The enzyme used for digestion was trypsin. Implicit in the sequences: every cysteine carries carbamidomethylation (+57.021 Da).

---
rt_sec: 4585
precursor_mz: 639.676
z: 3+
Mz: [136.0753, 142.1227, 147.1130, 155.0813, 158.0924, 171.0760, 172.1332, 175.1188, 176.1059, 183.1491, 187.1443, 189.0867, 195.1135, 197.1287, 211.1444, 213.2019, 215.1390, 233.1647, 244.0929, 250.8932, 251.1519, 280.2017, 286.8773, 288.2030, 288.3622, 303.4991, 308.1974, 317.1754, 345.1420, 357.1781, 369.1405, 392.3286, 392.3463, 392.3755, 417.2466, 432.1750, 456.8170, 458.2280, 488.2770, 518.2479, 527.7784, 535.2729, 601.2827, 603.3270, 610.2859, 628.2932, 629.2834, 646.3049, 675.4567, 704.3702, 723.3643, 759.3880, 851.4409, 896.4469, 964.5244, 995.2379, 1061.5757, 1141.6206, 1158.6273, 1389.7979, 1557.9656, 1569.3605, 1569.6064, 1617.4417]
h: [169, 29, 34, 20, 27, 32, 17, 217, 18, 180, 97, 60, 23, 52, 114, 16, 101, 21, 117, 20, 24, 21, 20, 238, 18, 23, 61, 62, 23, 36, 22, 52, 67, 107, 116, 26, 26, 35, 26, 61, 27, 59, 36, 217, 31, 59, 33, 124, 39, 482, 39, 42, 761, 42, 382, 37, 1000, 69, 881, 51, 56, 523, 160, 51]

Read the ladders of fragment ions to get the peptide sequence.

The precursor appears at m/z 639.676 with charge 3+; its neutral mass is 1916.006 Da.

y ladder, starting at 19.018 for water plus a proton, read from the C-terminus:
y1 175.1188: +156.1010 = R
y2 288.2030: +113.0842 = L/I
y3 417.2466: +129.0436 = E
y4 603.3270: +186.0804 = W
y5 704.3702: +101.0432 = T
y6 851.4409: +147.0707 = F
y7 964.5244: +113.0835 = L/I
y8 1061.5757: +97.0513 = P
y9 1158.6273: +97.0516 = P
Mass difference, last y ion to MH+: 758.39 = unidentified residues

The b ladder begins at 1.007 (a proton) and is read from the N-terminus:
b2 215.1390: +214.1317 = possibly L/I + T (order not shown)
b ion 518.2479: +303.1089 = unidentified residues
b ion 646.3049: +128.0570 = Q
b ion 759.3880: +113.0831 = L/I

Sequence with mass gaps: {214.1317}{303.1089}QLPPLFTWELR. I and L are not distinguished.

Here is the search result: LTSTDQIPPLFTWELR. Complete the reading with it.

Gap 214.1317 -> LT (214.132)
Gap 303.1089 -> STD (303.107)
The peptide's calculated mass is 1916.004 Da.

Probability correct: 99%
Annotation:
y1-NH3+	158.0924
internal TS-H2O	171.0760
y1+	175.1188
internal IP-CO	183.1491
a2+	187.1443
internal TS	189.0867
internal PP	195.1135
b2-H2O+	197.1287
internal IP	211.1444
b2+	215.1390
internal DQ	244.0929
y2+	288.2030
internal IPP	308.1974
internal TDQ	345.1420
internal DQI	357.1781
y3+	417.2466
internal STDQ	432.1750
internal TDQI	458.2280
b5+	518.2479
y4+	603.3270
b6-H2O+	628.2932
b6-NH3+	629.2834
b6+	646.3049
y5+	704.3702
b7+	759.3880
y6+	851.4409
y7+	964.5244
y8+	1061.5757
y9+	1158.6273